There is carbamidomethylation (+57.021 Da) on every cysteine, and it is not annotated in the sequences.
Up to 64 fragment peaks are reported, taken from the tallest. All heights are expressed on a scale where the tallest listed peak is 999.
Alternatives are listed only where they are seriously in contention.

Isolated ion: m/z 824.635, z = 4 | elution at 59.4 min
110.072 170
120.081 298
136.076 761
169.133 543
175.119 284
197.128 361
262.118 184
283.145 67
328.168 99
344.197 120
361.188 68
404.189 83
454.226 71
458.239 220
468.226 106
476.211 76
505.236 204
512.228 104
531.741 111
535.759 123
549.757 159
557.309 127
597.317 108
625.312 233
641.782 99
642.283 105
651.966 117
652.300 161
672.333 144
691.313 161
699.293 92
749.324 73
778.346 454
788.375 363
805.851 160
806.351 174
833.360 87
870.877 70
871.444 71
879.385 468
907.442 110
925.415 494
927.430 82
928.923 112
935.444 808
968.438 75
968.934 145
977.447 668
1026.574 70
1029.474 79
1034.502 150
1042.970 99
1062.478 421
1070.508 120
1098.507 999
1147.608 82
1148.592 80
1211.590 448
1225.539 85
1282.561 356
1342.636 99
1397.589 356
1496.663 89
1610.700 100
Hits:
* M[Oxidation]LNHLYFYIMPVFNVDGYHFSWTNDR (confidence 0.99)
PTMs: oxidation on M1 | Theoretical neutral mass: 3294.5055 Da | Backbone bonds with an ion: 21 of 25 | Protein's organism: Homo sapiens | Order not fixed by the main ion series: M1-H4, N24-D25
Fragment matches: y_1 = 175.119 | y_3 = 404.189 | y_4 = 505.236 | y_5 = 691.313 | y_6 = 778.346 | y_7 = 925.415 | y_8 = 1062.478 | y_8^2 = 531.741 | y_9 = 1225.539 | y_10 = 1282.561 | y_10^2 = 641.782 | y_11 = 1397.589 | y_11^2 = 699.293 | y_12 = 1496.663 | y_13 = 1610.700 | y_13^2 = 805.851 | y_14^2 = 879.385 | y_15^2 = 928.923 | y_16^2 = 977.447 | y_16^3 = 651.966 | y_17^2 = 1042.970 | b_4 = 512.228 | b_5 = 625.312 | b_6 = 788.375 | b_7 = 935.444 | b_7^2 = 468.226 | b_8 = 1098.507 | b_8^2 = 549.757 | b_9 = 1211.590 | b_10 = 1342.636 | y_14-NH3^2 = 870.877 | y_16-H2O^2 = 968.438 | y_16-NH3^2 = 968.934 | b_2-CH4SO = 197.128 | b_7-CH4SO = 871.444 | a_5 = 597.317 | a_8 = 1070.508 | internal FN = 262.118 | internal MPV = 328.168 | internal PVF = 344.197 | internal VFN = 361.188 | internal PVFN = 458.239 | internal FNVD = 476.211 | internal PVFNV = 557.309 | internal PVFNVD = 672.333 | imm H = 110.072 | imm F = 120.081 | imm Y = 136.076 | y_10^2 isotope = 642.283 | y_16^3 isotope = 652.300 | y_13^2 isotope = 806.351

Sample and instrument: The specimen is from Homo sapiens. The enzyme used for digestion was trypsin. MS/MS fragmentation: HCD.